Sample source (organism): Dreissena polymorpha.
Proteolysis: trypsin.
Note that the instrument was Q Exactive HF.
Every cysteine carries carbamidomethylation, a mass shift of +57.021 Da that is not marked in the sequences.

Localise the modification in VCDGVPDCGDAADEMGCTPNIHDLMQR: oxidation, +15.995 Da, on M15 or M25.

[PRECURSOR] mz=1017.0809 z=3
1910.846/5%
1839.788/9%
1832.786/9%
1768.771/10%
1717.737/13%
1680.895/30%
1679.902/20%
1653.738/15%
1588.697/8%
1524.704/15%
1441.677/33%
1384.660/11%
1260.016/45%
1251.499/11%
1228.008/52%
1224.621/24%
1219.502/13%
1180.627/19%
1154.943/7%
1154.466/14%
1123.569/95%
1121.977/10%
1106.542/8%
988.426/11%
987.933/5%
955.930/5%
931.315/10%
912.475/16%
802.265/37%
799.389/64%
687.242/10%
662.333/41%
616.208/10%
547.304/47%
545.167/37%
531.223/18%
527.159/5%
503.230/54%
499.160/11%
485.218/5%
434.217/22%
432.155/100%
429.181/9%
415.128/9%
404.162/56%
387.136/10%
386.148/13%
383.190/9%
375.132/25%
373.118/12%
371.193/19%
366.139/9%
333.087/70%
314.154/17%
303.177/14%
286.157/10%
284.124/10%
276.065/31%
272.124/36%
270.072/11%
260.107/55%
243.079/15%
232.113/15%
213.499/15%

ion(s): y4 at 547.304, y6 at 799.389 and y9 at 1123.569 | fits: M15 | does not fit: M25. The answer is M15, corresponding to VCDGVPDCGDAADEM[Oxidation]GCTPNIHDLMQR.

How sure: firm, 99%
Interpreted peaks:
y2: 303.18
y3: 434.22
y4: 547.30
y5: 662.33
y6: 799.39
y7: 912.48
y9: 1123.57
y10: 1224.62
y11: 1384.66
y12: 1441.68
y13: 1588.70
y14: 1717.74
y15: 1832.79
y17^2+: 987.93
y22^2+: 1260.02
b2: 260.11
b3: 375.13
b4: 432.16
b5: 531.22
y9-NH3: 1106.54
y13-CH4SO: 1524.70
y15-CH4SO: 1768.77
y17-CH4SO: 1910.85
y17-CH4SO^2+: 955.93
y22-CH4SO^2+: 1228.01
y22-NH3^2+: 1251.50
a2: 232.11
a4: 404.16
a5: 503.23
internal-DGV: 272.12
internal-CD: 276.07
internal-CDG: 333.09
internal-PDC: 373.12
internal-PDCGD: 545.17
internal-PDCGDA: 616.21